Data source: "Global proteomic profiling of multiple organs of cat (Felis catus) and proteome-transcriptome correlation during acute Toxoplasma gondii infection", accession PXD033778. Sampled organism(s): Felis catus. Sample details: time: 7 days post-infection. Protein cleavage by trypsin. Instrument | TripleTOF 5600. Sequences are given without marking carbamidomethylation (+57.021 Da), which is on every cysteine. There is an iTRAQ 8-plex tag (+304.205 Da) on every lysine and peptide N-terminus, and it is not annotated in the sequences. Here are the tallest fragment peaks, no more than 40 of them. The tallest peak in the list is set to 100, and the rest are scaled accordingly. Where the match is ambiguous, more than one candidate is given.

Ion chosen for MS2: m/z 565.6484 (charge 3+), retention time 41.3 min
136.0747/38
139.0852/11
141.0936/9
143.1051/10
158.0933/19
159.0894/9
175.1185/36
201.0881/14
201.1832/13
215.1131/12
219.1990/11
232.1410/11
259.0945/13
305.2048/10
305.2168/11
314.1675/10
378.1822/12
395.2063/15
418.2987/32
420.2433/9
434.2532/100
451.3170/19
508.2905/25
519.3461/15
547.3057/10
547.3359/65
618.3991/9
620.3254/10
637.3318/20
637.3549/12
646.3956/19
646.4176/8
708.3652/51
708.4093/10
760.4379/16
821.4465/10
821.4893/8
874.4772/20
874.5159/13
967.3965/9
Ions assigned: 136.0747 [immonium Y], 158.0933 [y1-NH3+], 175.1185 [y1+], 201.0881 [internal AE], 215.1131 [y2-NH3+], 232.1410 [y2+], 314.1675 [internal LAE], 378.1822 [y3-NH3+], 395.2063 [y3+], 434.2532 [b1+], 508.2905 [y4+], 519.3461 [a2+], 547.3359 [b2+], 637.3318 [y5+], 646.4176 [b3+], 708.3652 [y6+], 760.4379 [b4+], 821.4465 [y7+], 874.4772 [b5+]
Putative peptide: ELVNNLAEIYGR 99%
Modified residues: only the fixed ones
Share of listed intensity explained: 66%
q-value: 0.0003
From protein: EH domain containing 3 (EHD3, A0ABI7WSP7)
Protein's organism: Felis catus
Measured neutral mass: 1693.923 Da